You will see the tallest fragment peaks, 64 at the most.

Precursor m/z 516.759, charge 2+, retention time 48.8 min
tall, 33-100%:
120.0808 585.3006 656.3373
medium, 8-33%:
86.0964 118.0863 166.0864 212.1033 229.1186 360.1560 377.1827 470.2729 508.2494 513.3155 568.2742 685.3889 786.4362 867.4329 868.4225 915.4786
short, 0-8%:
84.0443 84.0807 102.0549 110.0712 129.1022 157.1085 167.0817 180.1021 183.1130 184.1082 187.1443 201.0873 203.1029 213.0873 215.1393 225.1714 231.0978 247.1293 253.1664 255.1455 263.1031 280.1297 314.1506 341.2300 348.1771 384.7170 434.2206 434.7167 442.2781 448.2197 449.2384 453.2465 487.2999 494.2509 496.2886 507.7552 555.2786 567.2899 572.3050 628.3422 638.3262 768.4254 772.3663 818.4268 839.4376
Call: RLAEDAPNF (0.99)
Calculated mass: 1031.5036 Da
Intensity explained: 69%
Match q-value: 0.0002
Organism: Homo sapiens
Measured neutral mass: 1031.503 Da
Order taken from the database: R1-A3
Fragment ions: 166.0864 y1, 280.1297 y2, 377.1827 y3, 448.2197 y4, 341.2300 b3, 470.2729 b4, 585.3006 b5, 656.3373 b6, 867.4329 b8, 434.2206 b8 2+, 263.1031 y2-NH3, 360.1560 y3-NH3, 253.1664 b2-NH3, 453.2465 b4-NH3, 567.2899 b5-H2O, 568.2742 b5-NH3, 638.3262 b6-H2O, 442.2781 a4, 628.3422 a6, 839.4376 a8, 507.7552 parent-H2O 2+, 508.2494 parent-NH3 2+, 184.1082 int(PN-CO), 201.0873 int(AE), 212.1033 int(PN), 84.0443 immonium E-H2O, 86.0964 immonium L/I, 102.0549 immonium E, 120.0808 immonium F

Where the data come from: Species of origin: Homo sapiens. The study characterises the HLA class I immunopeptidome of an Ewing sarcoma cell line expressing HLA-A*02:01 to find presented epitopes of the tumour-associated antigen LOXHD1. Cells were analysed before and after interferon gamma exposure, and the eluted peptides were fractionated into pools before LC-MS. Sample conditions: run type: fraction series; strain: SK-N-MC expressing HLA-A*02:01; material: cells; health: Ewing sarcoma; treatment: interferon gamma; dose: 100 IU/mL; time: 24 h; extract: HLA class I peptides (bb7.2 immunoprecipitation); fraction: 6. A protease was not used on the sample before the peptides were measured. For these measurements the instrument was Orbitrap Fusion and fragmentation was done by HCD.